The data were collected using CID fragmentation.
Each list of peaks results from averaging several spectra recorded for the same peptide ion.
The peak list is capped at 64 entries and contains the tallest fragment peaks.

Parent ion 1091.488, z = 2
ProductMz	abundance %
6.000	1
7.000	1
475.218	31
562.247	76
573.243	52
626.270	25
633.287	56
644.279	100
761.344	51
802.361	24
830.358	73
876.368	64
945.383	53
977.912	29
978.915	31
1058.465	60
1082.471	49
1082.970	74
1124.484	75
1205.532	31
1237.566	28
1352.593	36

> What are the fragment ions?
475.218: y4
562.247: y5 +S
633.287: y6 +A
761.344: y7 +Q
876.368: y8 +D
1124.484: y10 +FT
1237.566: y11 +L
1352.593: y12 +D
977.912: y17²⁺
573.243: b5
644.279: b6 +A
830.358: b7 +W
945.383: b8 +D
1058.465: b9 +L
1205.532: b10 +F
626.270: b6-H2O
802.361: a7
1082.471: p-H2O²⁺
1082.970: p-NH3²⁺

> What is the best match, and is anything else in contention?
#1 VQSEEAWDLFTDQASNEGR [0.99]

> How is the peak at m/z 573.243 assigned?
That's b5 at m/z 573.243, in other words the first 5 residues (VQSEE), charge 1+.

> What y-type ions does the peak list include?
y4, y5, y6, y7, y8, y10, y11, y12 and y17.

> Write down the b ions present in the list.
b5, b6, b7, b8, b9 and b10.